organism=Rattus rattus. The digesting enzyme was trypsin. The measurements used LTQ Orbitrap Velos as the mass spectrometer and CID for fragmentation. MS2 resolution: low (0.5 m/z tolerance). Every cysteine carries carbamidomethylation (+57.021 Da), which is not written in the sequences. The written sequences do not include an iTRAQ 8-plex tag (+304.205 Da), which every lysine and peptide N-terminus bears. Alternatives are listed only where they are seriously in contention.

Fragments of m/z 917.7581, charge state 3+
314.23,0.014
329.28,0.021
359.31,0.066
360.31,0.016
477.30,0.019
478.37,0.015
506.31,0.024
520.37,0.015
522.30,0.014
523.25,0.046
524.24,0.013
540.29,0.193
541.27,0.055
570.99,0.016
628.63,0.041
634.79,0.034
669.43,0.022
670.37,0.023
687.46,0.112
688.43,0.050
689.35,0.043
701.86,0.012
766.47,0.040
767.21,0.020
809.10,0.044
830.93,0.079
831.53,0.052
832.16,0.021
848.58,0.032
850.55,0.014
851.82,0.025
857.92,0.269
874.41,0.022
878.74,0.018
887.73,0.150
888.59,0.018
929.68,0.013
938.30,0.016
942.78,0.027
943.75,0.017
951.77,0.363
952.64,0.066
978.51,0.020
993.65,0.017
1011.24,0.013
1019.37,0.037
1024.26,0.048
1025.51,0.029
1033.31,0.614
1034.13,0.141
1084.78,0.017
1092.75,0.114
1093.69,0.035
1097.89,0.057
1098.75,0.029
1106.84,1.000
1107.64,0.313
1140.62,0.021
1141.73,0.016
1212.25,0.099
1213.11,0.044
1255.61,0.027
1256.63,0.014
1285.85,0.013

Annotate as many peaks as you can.
1106.84 [b15++], 1033.31 [b14++], 951.77 [b13++], 540.29 [y4], 887.73 [b12++], 687.46 [y5], 1212.25 [b17++], 830.93 [b11++], 541.27 [y4 M+1], 688.43 [y5 M+1], 523.25 [y4-NH3], 766.47 [b10++], 1255.61 [b8], 670.37 [y5-NH3], 1140.62 [b7], 329.28 [y2], 978.51 [y7], 1141.73 [b7 M+1], 1256.63 [b8 M+1], 524.24 [y4-NH3 M+1]

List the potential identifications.
TNPHRDDDFEELQYFPNFY
Posterior probability: 99%

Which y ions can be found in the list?
y2, y4, y5 and y7.